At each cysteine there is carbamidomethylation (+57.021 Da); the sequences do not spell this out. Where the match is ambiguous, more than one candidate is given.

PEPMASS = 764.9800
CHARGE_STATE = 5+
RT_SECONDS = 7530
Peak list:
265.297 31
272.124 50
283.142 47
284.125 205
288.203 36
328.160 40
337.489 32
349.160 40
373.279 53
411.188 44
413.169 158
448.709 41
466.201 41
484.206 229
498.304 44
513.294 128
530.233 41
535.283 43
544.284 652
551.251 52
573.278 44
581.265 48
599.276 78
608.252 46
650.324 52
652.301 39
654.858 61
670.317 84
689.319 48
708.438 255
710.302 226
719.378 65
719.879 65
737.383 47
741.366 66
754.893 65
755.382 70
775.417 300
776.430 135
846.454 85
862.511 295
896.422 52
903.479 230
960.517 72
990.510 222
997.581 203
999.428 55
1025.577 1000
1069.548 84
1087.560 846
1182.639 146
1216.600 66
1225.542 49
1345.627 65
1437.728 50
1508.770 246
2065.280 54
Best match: IVERPLPGYPDAEAPEPSSAGAQAAEEPSGAGSEELIK at M+1 [90%]
Share of listed intensity explained: 75% | Cleavages seen: 15 of 37 | Observed mass: 3819.864 Da (M+1 peak) | Order taken from the database: I1-R4, P5-L6, P7-G8, P10-A12, P15-A25, G32-E35, L36-K38
Fragment assignments: 373.28 -> y3 +LIK, 775.42 -> y7, 846.45 -> y8 +A, 903.48 -> y9 +G, 990.51 -> y10 +S, 1087.56 -> y11 +P, 544.28 -> y11 2+, 1216.60 -> y12 +E, 1345.63 -> y13 +E, 498.30 -> b4, 708.44 -> b6 +PL, 862.51 -> b8 +PG, 1025.58 -> b9 +Y, 513.29 -> b9 2+, 654.86 -> b12 2+ +PDA, 1437.73 -> b13 +E, 719.38 -> b13 2+, 1508.77 -> b14 +A, 754.89 -> b14 2+, 1069.55 -> y11-H2O, 535.28 -> y11-H2O 2+, 997.58 -> a9, 272.12 -> int. AEA, 284.13 -> int. PDA, 328.16 -> int. AGAQ, 411.19 -> int. PEPS, 484.21 -> int. PDAEA, 719.88 -> b13 2+ isotope

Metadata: This one is from Homo sapiens. Experimental condition: material: saphenous vein tissue; clinical group: varicose vein; extract: 4 M guanidine hydrochloride extract. For these spectra the fragmentation method was HCD.